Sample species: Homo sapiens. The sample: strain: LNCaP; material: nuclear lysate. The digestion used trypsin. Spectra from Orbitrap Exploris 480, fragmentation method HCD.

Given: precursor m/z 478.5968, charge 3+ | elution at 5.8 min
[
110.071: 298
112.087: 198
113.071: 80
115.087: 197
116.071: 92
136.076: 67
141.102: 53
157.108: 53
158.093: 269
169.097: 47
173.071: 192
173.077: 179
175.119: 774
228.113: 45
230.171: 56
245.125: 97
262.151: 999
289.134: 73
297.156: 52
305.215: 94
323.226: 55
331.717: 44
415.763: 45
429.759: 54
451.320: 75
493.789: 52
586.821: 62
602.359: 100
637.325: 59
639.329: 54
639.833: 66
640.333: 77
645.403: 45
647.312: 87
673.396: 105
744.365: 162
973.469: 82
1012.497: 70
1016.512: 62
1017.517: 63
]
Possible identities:
1) [+304.2071]-RTGAPAQADSR	99%
Mods: a TMTpro tag on the N-terminus; Molecular formula: C52[13C]7H101N19[15N]2O20; Calculated mass: 1432.7707 Da; Mass error: -1.5 ppm; Cleavages seen: 7 of 10; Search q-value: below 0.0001; Protein's organism: Homo sapiens; Neutral mass: 1432.769 Da; Residues whose order the peaks leave open: T2-A4, A8-D9
Ion assignments: 112.087 is R-NH3 immonium; 141.102 is AP-CO internal; 157.108 is y1-H2O; 158.093 is y1-NH3; 169.097 is AP internal; 175.119 is y1; 245.125 is y2-NH3; 262.151 is y2; 297.156 is PAQ internal; 305.215 is tag ion; 429.759 is b6(2+); 493.789 is b7(2+); 586.821 is b9(2+); 602.359 is b3-NH3; 647.312 is y6; 673.396 is b4-NH3; 744.365 is y7; 973.469 is y10